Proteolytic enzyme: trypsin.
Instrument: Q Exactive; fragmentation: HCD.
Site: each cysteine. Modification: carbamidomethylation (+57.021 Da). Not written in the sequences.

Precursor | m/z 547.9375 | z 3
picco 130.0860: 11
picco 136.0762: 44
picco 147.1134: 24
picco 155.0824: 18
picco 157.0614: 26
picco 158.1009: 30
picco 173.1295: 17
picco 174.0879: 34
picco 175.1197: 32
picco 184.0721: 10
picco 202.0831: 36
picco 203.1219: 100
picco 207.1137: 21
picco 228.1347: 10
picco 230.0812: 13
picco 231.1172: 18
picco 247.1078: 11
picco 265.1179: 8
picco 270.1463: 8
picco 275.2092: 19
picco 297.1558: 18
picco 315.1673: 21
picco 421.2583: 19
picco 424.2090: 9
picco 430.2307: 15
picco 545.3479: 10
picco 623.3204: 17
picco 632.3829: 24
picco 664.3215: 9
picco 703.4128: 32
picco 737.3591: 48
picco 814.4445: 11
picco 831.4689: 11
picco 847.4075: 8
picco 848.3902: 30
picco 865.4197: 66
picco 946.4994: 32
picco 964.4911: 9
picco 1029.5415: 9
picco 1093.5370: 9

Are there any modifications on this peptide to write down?
Affirmative: oxidation on M6.

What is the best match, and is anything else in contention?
{"NSIAYM(+15.99)DQASGNVKK": "very high"}

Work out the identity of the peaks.
130.0860: y1-NH3 | 136.0762: immonium Y | 147.1134: y1 | 174.0879: a2 | 184.0721: b2-H2O | 202.0831: b2 | 275.2092: y2 | 297.1558: b3-H2O | 315.1673: b3 | 545.3479: y5 | 664.3215: y12²⁺ | 703.4128: y7 | 814.4445: y8-NH3 | 831.4689: y8 | 946.4994: y9 | 1029.5415: y10-CH4SO | 1093.5370: y10
Further peaks fit a co-eluting peptide: MVQNSDFVR [z=2] - 175.1197: y1 | 231.1172: b2 | 421.2583: y3 | 623.3204: y5 | 737.3591: y6 | 865.4197: y7 | 964.4911: y8